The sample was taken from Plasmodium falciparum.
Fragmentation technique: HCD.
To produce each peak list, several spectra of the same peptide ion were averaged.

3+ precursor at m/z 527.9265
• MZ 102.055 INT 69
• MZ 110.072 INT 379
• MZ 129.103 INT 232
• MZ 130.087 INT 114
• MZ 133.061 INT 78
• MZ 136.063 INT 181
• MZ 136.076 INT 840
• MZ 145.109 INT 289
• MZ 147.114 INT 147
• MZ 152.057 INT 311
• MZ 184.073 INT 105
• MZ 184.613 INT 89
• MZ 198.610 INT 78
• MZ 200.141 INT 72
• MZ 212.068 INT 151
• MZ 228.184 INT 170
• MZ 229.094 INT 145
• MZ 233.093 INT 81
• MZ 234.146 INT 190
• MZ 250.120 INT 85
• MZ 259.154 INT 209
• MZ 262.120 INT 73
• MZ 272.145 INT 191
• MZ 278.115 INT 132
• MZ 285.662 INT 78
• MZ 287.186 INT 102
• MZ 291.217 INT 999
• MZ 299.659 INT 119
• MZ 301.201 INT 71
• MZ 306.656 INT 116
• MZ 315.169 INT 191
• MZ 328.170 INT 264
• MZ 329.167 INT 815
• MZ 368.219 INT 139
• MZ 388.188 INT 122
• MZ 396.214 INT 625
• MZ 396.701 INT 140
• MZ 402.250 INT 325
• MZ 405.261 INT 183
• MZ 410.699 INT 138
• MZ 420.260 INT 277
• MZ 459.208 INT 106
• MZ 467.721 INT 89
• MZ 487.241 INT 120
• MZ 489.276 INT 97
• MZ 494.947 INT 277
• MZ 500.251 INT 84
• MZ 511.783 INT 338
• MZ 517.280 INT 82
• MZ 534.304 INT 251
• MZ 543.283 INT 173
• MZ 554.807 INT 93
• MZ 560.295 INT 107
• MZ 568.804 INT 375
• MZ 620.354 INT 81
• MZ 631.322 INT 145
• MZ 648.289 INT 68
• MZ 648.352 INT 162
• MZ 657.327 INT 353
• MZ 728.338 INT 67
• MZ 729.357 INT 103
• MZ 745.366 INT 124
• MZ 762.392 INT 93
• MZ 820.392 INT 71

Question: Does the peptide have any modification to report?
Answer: Affirmative: an iTRAQ 4-plex tag on the N-terminus and an iTRAQ 4-plex tag on K10.

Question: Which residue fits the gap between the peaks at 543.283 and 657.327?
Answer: The distance between the peaks is 114.044, which fits the residue mass of asparagine (N), 114.043.

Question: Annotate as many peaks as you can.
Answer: y1+ at 291.217; immonium Y at 136.076; b4++ at 329.167; b2+ at 396.214; immonium H at 110.072; b4+ at 657.327; y2-H2O+ at 402.250; tag ion at 145.109; y2+ at 420.260; y3+ at 534.304; b1+ at 259.154; b3++ at 272.145; b3+ at 543.283; y4+ at 648.352; int(NN) at 229.094; y4-NH3+ at 631.322; a2+ at 368.219; b5++ at 410.699; int(NY) at 278.115; y5-NH3+ at 745.366; b6-NH3++ at 459.208; y5+ at 762.392; b6++ at 467.721; int(NY-CO) at 250.120; y3-NH3+ at 517.280; b2++ at 198.610; int(FN) at 262.120; b5+ at 820.392; immonium E at 102.055

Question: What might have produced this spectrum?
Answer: [+144.1021]-NHFNYNNNEK[+144.1021] - almost certain

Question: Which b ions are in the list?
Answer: b1, b2, b3, b4, b5 and b6.

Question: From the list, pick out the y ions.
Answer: y1, y2, y3, y4 and y5.

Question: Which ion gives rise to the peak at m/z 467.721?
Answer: m/z: 467.721 | Ion: b6++ | Description: the first 6 residues (NHFNYN), charge 2+